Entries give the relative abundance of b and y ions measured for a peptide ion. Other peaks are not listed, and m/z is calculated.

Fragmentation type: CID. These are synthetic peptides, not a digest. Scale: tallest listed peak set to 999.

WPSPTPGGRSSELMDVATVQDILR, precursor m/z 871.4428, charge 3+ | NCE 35
258.661	13	y4(2+)
284.139	10	b2
288.203	14	y2
371.171	112	b3
372.224	34	y6(2+)
401.287	64	y3
458.267	24	y8(2+)
468.224	24	b4
507.801	52	y9(2+)
512.254	35	b10(2+)
516.314	112	y4
569.272	34	b5
620.291	62	b12(2+)
644.373	276	y5
666.325	19	b6
676.833	23	b13(2+)
687.376	54	y12(2+)
723.346	48	b7
742.354	96	b14(2+)
743.441	343	y6
780.367	43	b8
795.414	55	y14(2+)
799.867	579	b15(2+)
844.489	499	y7
849.401	422	b16(2+)
884.920	78	b17(2+)
915.526	569	y8
935.444	33	b18(2+)
936.469	62	b9
945.491	31	y17(2+)
974.002	51	y18(2+)
984.978	77	b19(2+)
1014.594	403	y9
1022.528	262	y19(2+)
1023.501	50	b10
1049.007	73	b20(2+)
1073.052	84	y20(2+)
1106.521	114	b21(2+)
1110.533	31	b11
1121.578	999	y21(2+)
1129.621	260	y10
1163.063	52	b22(2+)
1165.094	685	y22(2+)
1213.621	218	y23(2+)
1219.605	49	b23(2+)
1239.575	67	b12
1260.662	51	y11
1352.659	30	b13
1373.746	21	y12
1483.700	21	b14
1502.788	2	y13
1598.727	8	b15
1676.852	3	y15
1697.795	9	b16

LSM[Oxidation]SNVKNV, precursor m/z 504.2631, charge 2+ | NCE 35
201.123	123	b2
232.129	348	y2
287.171	2	y5(2+)
348.159	60	b3
360.224	534	y3
388.702	95	b7(2+)
404.205	375	y7(2+)
435.191	61	b4
445.724	999	b8(2+)
447.721	289	y8(2+)
459.293	209	y4
549.234	100	b5
573.336	135	y5
648.302	603	b6
660.367	395	y6
776.397	588	b7
807.403	375	y7
890.440	147	b8
894.435	164	y8

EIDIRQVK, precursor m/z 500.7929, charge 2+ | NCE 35
147.113	87	y1
243.134	58	b2
246.181	54	y2
265.674	4	y4(2+)
322.216	999	y5(2+)
358.161	101	b3
374.240	42	y3
378.206	18	b6(2+)
379.730	442	y6(2+)
427.740	21	b7(2+)
436.272	417	y7(2+)
471.245	30	b4
530.341	234	y4
627.346	81	b5
643.425	709	y5
755.405	111	b6
758.452	674	y6
854.473	546	b7
871.536	10	y7

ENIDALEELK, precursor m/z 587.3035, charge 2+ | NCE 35
244.093	84	b2
260.197	116	y2
316.187	2	y5(2+)
351.705	1	y6(2+)
357.177	52	b3
389.239	232	y3
409.219	4	y7(2+)
465.761	89	y8(2+)
472.204	23	b4
518.282	999	y4
522.782	9	y9(2+)
543.241	40	b5
631.366	772	y5
656.325	39	b6
702.403	387	y6
785.368	27	b7
817.430	730	y7
914.410	20	b8
930.514	189	y8
1027.494	26	b9
1044.557	1	y9

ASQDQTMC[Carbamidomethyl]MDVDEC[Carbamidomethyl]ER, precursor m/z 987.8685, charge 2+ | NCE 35
287.135	3	b3
304.162	14	y2
402.162	49	b4
464.192	170	y3
527.202	10	y8(2+)
530.221	65	b5
593.235	225	y4
607.218	1	y9(2+)
631.268	74	b6
708.262	798	y5
723.262	9	y11(2+)
762.309	118	b7
787.291	36	y12(2+)
807.330	307	y6
844.805	29	y13(2+)
908.834	170	y14(2+)
922.339	650	b8
922.357	650	y7
952.350	76	y15(2+)
1053.380	555	b9
1053.398	555	y8
1168.407	162	b10
1213.428	999	y9
1267.475	299	b11
1344.469	515	y10
1382.502	149	b12
1445.516	393	y11
1511.545	97	b13
1573.575	79	y12
1671.575	38	b14
1688.602	111	y13
1800.618	56	b15
1816.661	1	y14

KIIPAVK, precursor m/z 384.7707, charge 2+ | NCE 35
147.113	131	y1
242.186	45	b2
246.181	35	y2
262.184	5	b5(2+)
264.181	3	y5(2+)
317.218	17	y3
320.723	9	y6(2+)
355.270	94	b3
414.271	396	y4
452.323	4	b4
523.360	44	b5
527.355	730	y5
622.429	195	b6
640.439	999	y6

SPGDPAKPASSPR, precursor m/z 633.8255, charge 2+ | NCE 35
185.092	13	b2
242.114	26	b3
272.172	55	y2
307.666	15	y6(2+)
327.166	3	b7(2+)
357.140	361	b4
359.204	25	y3
371.714	68	y7(2+)
375.693	3	b8(2+)
407.233	12	y8(2+)
411.211	1	b9(2+)
446.236	28	y4
454.193	8	b5
455.759	612	y9(2+)
498.243	52	b11(2+)
513.272	88	y10(2+)
517.273	22	y5
525.230	77	b6
541.783	223	y11(2+)
590.309	68	y12(2+)
614.326	999	y6
653.325	110	b7
742.421	116	y7
750.378	18	b8
813.458	43	y8
821.415	17	b9
908.447	23	b10
910.510	803	y9
995.479	43	b11
1025.537	29	y10
1082.559	53	y11
1092.532	10	b12
1179.612	3	y12

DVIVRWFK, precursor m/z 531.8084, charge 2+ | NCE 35
215.103	318	b2
294.181	80	y2
318.684	2	y4(2+)
328.187	177	b3
368.219	33	y5(2+)
385.221	1	b6(2+)
424.761	999	y6(2+)
427.255	27	b4
458.756	18	b7(2+)
474.295	945	y7(2+)
480.261	118	y3
583.356	130	b5
636.362	326	y4
735.430	779	y5
769.436	186	b6
848.514	621	y6
916.504	522	b7
947.583	1	y7

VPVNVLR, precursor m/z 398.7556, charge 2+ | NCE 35
175.119	8	y1
197.128	60	b2
251.161	1	y4(2+)
288.203	15	y2
296.197	16	b3
300.695	21	y5(2+)
349.221	999	y6(2+)
387.271	20	y3
410.240	5	b4
501.314	95	y4
509.308	7	b5
600.383	161	y5
622.392	6	b6
697.436	81	y6